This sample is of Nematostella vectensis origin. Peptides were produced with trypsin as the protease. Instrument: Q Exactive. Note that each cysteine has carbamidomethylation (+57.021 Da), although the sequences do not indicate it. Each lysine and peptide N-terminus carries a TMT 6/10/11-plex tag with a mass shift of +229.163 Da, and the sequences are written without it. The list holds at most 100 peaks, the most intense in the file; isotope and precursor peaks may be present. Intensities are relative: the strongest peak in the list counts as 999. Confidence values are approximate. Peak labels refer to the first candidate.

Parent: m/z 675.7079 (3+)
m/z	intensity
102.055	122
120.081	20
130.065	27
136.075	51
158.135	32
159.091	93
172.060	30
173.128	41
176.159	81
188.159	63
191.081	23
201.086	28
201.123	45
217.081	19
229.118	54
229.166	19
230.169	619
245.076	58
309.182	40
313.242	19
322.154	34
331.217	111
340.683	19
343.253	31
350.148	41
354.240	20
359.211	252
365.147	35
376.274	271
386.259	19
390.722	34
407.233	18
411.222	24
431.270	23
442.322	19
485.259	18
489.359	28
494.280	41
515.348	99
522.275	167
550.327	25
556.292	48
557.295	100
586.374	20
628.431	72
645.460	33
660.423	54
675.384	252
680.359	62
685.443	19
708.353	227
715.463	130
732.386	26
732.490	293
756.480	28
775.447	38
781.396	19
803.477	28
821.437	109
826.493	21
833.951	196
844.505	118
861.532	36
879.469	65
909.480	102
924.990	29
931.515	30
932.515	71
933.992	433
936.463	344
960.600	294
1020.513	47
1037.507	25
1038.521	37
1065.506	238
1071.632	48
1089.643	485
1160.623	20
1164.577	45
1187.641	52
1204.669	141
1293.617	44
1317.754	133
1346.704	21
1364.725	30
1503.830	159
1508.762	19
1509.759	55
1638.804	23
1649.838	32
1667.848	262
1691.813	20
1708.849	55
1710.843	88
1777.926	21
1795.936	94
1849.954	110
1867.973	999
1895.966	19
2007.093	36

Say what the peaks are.
imm(E) 102.055; imm(Y) 136.075; imm(W) 159.091; int(SL-CO) 173.128; int(SL) 201.123; int(ES) 217.081; int(LD) 229.118; intact tag 230.169; int(DE) 245.076; int(YW-CO) 322.154; a1 331.217; int(YW) 350.148; b1 359.211; y1 376.274; y5^2 431.270; a2 494.280; y2-NH3 515.348; b2 522.275; y3-NH3 628.431; y3 645.460; a3 680.359; b3 708.353; y4-NH3 715.463; y4 732.490; b4 821.437; y11^2 833.951; y5-NH3 844.505; y5 861.532; b5 936.463; y6 960.600; a6 1037.507; b6 1065.506; y7-H2O 1071.632; y7 1089.643; b7 1164.577; y8-NH3 1187.641; y8 1204.669; b8 1293.617; y9 1317.754; y10 1503.830; b11 1649.838

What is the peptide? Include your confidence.
EYWLDEVESLRK
Match confidence: secure, 99%
Runners-up: nothing close

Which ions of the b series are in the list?
b1, b2, b3, b4, b5, b6, b7, b8 and b11.